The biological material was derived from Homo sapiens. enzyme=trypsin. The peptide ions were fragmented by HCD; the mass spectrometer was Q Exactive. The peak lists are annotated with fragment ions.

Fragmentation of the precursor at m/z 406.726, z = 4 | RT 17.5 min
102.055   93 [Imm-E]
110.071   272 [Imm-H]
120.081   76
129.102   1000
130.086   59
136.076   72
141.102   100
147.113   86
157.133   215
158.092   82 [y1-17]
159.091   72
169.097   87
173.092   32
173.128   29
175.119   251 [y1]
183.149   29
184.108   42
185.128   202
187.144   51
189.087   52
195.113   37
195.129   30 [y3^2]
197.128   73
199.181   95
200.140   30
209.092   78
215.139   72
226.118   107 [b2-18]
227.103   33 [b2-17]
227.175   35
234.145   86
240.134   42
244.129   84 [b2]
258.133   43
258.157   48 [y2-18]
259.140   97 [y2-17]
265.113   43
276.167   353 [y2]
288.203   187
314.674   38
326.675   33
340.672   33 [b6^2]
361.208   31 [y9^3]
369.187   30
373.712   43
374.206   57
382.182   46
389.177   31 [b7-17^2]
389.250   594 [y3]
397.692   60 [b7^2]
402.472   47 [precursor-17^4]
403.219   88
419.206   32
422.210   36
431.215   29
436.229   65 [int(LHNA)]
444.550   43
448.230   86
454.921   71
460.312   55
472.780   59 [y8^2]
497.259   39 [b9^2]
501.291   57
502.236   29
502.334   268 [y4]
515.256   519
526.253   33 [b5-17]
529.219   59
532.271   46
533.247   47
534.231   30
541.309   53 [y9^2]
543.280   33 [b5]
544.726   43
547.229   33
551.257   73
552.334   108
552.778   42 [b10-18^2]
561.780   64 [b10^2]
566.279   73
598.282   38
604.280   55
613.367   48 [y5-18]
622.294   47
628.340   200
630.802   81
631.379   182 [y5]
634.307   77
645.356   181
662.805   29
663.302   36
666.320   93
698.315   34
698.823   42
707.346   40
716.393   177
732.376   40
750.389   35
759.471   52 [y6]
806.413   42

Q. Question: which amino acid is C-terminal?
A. R, arginine.

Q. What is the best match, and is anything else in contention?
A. N[Deamidated]KEGLHNAKEILTR
Estimated probability: 95%

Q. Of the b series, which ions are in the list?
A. b2, b5, b6, b7, b9 and b10.